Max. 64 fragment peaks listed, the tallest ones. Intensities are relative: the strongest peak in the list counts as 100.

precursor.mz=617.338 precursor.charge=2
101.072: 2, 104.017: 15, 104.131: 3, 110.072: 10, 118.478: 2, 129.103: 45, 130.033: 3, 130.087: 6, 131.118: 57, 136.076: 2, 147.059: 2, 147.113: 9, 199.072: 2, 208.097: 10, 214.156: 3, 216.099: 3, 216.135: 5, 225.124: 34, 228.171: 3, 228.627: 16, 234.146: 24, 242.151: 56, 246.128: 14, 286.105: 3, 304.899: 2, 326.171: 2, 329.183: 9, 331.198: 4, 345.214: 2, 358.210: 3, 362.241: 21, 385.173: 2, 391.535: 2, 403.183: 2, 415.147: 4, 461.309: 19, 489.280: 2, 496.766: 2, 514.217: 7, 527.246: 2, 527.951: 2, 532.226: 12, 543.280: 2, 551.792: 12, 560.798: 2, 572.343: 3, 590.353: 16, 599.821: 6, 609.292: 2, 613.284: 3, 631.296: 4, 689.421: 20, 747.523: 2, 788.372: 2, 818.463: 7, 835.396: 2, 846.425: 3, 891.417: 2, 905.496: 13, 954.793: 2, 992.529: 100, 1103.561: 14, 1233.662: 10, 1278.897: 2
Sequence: LQSSEVEVKSK
Probability: 99%
Not ruled out: nothing close
Monoisotopic mass: 1232.6612 Da | Explained intensity: 66% | Backbone bonds with an ion: 10 of 10 | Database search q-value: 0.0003 | Neutral mass: 1232.661 Da | Stretches of unproven order: none
Peak identities: Imm-Q (101.07), y1-H2O (129.10), y1-NH3 (130.09), y1 (147.11), a2 (214.16), internal QS (216.10), y2-H2O (216.14), b2-NH3 (225.12), internal VK (228.17), y2 (234.15), b2 (242.15), b3 (329.18), y6++ (345.21), y3 (362.24), internal SSEV (403.18), y4 (461.31), y9++ (496.77), b5-H2O (527.25), y10-H2O++ (551.79), y10++ (560.80), y5-H2O (572.34), y5 (590.35), y6 (689.42), y7 (818.46), y8 (905.50), y9 (992.53), y10-NH3 (1103.56)

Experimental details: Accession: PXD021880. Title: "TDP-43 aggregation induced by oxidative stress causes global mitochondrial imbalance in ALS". The origin of the sample is Mus musculus. Enzyme used for proteolysis: trypsin. Data were collected on Q Exactive HF. Multiply charged fragments may be listed at their singly charged m/z, since the data were charge-deconvoluted.